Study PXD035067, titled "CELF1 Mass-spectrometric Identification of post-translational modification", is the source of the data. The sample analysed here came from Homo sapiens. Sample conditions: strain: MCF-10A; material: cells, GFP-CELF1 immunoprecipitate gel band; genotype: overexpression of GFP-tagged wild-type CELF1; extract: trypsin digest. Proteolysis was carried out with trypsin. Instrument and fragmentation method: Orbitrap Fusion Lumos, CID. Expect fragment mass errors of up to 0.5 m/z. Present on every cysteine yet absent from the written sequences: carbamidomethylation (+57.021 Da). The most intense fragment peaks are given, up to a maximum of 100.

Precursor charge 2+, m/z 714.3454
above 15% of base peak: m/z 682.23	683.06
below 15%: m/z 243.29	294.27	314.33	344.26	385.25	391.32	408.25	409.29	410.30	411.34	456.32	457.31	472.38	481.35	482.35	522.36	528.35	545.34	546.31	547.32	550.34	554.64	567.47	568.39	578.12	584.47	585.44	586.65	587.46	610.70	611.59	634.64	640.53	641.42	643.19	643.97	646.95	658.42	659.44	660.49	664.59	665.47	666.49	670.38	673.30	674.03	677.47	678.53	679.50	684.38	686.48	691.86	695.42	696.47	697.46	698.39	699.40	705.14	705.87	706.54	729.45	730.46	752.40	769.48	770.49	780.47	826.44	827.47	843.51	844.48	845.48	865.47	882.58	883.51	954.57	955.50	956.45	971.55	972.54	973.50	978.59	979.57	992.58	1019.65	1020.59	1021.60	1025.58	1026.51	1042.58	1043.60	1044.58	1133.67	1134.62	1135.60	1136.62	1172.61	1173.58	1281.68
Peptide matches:
#1 AALEAQN(+0.98)ALHNM(+15.99)K, 80%
#2 AALEAQNALHN(+0.98)M(+15.99)K, 10%
#3 AALEAQ(+0.98)NALHNM(+15.99)K, 5%
Taxon: Homo sapiens | Measured neutral mass: 1426.676 Da
Ions assigned (top candidate):
- 294.27: y2
- 385.25: b4
- 408.25: y3
- 456.32: b5
- 522.36: y9²⁺
- 545.34: y4
- 584.47: b6
- 585.44: b6 iso1
- 643.19: y11²⁺
- 658.42: y5
- 699.40: b7
- 705.14: p-H2O²⁺
- 729.45: y6
- 844.48: y7
- 845.48: y7 iso1
- 865.47: b9-H2O
- 883.51: b9
- 954.57: y8-H2O
- 955.50: y8-NH3
- 956.45: y8-NH3 iso1
- 972.54: y8
- 973.50: y8 iso1
- 1020.59: b10
- 1021.60: b10 iso1
- 1043.60: y9
- 1044.58: y9 iso1
- 1134.62: b11
- 1135.60: b11 iso1
- 1172.61: y10
- 1173.58: y10 iso1